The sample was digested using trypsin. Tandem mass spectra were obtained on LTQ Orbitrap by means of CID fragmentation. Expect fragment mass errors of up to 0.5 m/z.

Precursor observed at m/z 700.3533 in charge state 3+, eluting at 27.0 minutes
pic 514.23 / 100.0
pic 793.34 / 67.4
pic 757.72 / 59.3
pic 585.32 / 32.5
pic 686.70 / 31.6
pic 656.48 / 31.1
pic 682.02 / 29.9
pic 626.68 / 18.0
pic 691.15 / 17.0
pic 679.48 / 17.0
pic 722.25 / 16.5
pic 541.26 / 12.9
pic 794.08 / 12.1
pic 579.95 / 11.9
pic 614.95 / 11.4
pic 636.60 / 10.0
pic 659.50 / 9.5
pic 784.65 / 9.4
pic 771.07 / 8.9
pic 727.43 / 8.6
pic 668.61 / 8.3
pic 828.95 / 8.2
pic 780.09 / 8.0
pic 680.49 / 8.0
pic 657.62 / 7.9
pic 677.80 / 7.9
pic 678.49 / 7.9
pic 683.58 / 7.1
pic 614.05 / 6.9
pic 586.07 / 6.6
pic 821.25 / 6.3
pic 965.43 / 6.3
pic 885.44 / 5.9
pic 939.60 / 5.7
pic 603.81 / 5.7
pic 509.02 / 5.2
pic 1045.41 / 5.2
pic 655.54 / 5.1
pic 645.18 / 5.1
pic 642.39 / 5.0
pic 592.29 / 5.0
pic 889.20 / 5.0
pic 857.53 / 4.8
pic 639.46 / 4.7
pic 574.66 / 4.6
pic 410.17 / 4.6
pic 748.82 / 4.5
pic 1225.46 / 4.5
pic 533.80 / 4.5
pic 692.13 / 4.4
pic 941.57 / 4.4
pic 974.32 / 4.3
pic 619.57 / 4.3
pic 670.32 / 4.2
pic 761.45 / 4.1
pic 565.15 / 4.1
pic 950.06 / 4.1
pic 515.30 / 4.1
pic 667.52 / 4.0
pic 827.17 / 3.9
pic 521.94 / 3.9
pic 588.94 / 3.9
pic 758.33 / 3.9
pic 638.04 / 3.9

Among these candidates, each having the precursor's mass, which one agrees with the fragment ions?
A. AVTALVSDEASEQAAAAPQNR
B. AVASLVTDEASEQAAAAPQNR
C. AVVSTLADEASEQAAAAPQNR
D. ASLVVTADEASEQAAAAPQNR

AVASLVTDEASEQAAAAPQNR, listed as B. Matching the b and y ions to the spectrum gives 7 for A, 11 for B, 8 for C and 6 for D.

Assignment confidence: 99%
Peak labels:
  514.23 y4
  515.30 y4 isotope
  541.26 b6
  585.32 y5
  642.39 b7
  656.48 y6
  657.62 y6 isotope
  686.70 b14(2+)
  722.25 b15(2+)
  727.43 y7
  757.72 b16(2+) or b8
  771.07 y15-18(2+)
  780.09 y15(2+)
  784.65 b17-18(2+)
  793.34 b17(2+)